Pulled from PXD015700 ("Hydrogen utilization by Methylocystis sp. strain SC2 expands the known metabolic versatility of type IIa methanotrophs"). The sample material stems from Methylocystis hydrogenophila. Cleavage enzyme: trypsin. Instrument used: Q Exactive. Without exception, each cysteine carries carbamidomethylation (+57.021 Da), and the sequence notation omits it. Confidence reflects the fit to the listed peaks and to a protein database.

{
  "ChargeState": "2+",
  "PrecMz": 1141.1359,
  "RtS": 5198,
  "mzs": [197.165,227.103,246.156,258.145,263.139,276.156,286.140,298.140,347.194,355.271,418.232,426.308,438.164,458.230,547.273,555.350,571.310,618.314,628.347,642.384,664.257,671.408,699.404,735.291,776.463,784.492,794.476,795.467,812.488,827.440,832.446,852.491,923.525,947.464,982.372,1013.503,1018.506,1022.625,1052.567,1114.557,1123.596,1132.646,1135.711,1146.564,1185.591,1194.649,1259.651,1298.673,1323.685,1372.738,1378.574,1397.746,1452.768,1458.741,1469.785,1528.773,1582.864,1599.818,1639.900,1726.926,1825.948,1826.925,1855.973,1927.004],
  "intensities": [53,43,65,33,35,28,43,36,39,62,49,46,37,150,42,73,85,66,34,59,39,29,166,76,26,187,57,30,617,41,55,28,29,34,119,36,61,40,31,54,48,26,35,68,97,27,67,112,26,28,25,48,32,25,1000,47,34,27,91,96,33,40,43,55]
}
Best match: KIIAESGIPIIQADTLAEAAEK
Confidence: very high
Alternatives: -
Mass error: -0.2 ppm | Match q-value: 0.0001 | Protein: Succinate--CoA ligase [ADP-forming] subunit beta (sucC, A0ABX6EIR5) | Location: 360-381
Matched peaks:
276.156 y2
347.194 y3
418.232 y4
547.273 y5
618.314 y6
832.446 y8
947.464 y9
1018.506 y10
1146.564 y11
1259.651 y12
1372.738 y13
1469.785 y14
1582.864 y15
1639.900 y16
1726.926 y17
1855.973 y18
1927.004 y19
355.271 b3
426.308 b4
555.350 b5
642.384 b6
699.404 b7
812.488 b8
1022.625 b10
1135.711 b11
258.145 y2-H2O
1452.768 y14-NH3
794.476 b8-H2O
795.467 b8-NH3
923.525 b18-H2O²⁺
671.408 a7
784.492 a8